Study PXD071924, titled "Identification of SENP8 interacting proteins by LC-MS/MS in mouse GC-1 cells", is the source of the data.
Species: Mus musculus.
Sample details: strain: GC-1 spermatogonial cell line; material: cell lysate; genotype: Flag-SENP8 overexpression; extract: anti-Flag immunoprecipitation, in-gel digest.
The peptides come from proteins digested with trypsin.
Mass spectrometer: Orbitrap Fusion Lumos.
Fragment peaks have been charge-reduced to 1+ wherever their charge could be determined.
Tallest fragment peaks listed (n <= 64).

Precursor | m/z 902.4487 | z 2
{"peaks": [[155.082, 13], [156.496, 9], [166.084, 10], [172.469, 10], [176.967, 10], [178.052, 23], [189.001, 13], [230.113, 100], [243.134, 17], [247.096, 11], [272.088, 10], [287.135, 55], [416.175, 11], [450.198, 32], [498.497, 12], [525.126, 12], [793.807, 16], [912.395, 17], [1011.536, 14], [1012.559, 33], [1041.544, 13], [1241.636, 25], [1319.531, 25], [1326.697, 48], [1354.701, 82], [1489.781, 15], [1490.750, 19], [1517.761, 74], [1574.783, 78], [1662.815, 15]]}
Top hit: VFLRPSPEDEAIYGPN, 0.90
PTMs: none; Calculated mass: 1802.8839 Da; Precursor error: -0.6 ppm; Explained intensity: 54%; Bond coverage: 4 of 15; From protein: Tight junction protein 2 (Tjp2, Q9Z0U1); Organism: Mus musculus; Termini: one end was not made by the enzyme; Stretches of unproven order: V1-D9, E10-I12, P15-N16
Labelled peaks:
y(2): 230.113
b(12): 1354.701
b(14): 1574.783
b(13): 1517.761
y(3): 287.135
y(4): 450.198
b(9): 1041.544
internal-GP: 155.082